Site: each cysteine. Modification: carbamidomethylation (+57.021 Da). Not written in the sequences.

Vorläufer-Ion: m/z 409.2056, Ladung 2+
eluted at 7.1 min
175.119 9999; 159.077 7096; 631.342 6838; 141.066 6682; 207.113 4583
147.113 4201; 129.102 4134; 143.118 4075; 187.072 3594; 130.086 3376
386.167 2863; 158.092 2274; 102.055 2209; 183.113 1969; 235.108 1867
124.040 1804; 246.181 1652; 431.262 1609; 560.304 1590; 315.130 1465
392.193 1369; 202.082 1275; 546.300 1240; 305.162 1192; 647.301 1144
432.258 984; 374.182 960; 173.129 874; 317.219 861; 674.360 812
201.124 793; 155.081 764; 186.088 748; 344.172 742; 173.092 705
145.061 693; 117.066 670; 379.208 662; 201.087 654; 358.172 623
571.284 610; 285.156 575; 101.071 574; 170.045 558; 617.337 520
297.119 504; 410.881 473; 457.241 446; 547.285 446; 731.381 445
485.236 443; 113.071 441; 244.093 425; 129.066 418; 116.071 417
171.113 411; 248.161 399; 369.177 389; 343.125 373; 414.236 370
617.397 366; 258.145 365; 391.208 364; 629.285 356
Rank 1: GEAENAVK
Assignment confidence: confident, 99%
Next best: -
Mods: none; Monoisotopic mass: 816.3977 Da; Share of listed intensity explained: 42%; Bond coverage: 6 of 7; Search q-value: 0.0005; Protein match: Uncharacterized protein At2g34460, chloroplastic (At2g34460, Q8H124); Location: 38-45; Measured neutral mass: 816.397 Da; Order taken from the database: G1-E2
Peak labels: 102.06 [imm E] | 129.10 [y1-H2O] | 130.09 [y1-NH3] | 147.11 [y1] | 159.08 [a2] | 187.07 [b2] | 246.18 [y2] | 285.16 [int. NAV] | 297.12 [int. AEN-H2O] | 315.13 [int. AEN] | 317.22 [y3] | 386.17 [int. AENA] | 414.24 [y4-NH3] | 431.26 [y4] | 560.30 [y5] | 631.34 [y6]

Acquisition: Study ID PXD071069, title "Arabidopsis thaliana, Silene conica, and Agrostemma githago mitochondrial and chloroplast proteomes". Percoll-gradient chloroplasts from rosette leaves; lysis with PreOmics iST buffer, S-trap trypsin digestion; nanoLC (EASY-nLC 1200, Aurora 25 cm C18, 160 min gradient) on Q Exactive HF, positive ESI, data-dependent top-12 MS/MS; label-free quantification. Peptides were generated by digestion with trypsin. The instrument was Q Exactive HF, and the fragmentation method was HCD.